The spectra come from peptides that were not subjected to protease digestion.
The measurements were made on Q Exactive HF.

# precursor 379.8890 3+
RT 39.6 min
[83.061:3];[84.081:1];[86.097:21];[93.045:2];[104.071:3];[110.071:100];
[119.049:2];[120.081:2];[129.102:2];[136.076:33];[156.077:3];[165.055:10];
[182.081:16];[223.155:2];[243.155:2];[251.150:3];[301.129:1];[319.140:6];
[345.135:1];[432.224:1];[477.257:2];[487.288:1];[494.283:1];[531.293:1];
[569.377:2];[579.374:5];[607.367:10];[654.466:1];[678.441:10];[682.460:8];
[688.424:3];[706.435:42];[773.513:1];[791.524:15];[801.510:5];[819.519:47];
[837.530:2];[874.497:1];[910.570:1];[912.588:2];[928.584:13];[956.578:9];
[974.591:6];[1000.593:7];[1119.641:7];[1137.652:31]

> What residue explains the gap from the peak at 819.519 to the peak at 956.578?
It works out to 137.059, which fits histidine (H) (residue mass 137.059).

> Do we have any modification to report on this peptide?
Modifications to report: none.

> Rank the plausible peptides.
{"HSRLIVLHY": "99%"}

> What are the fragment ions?
Imm-L/I 86.097 | Imm-H 110.071 | Imm-Y 136.076 | y1 182.081 | internal LH-28 223.155 | internal LH 251.150 | y2-18 301.129 | y2 319.140 | y3 432.224 | b4-17 477.257 | b4 494.283 | y4 531.293 | a5 579.374 | b5 607.367 | a6 678.441 | b6-18 688.424 | b6 706.435 | a7 791.524 | b7-18 801.510 | b7 819.519 | a8 928.584 | b8 956.578 | y8 1000.593 | precursor 1137.652

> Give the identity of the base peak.
The peak at m/z 110.071 comes from Imm-H, that is, the immonium ion of histidine.

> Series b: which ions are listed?
b4, b5, b6, b7 and b8.

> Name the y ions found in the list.
y1, y2, y3, y4 and y8.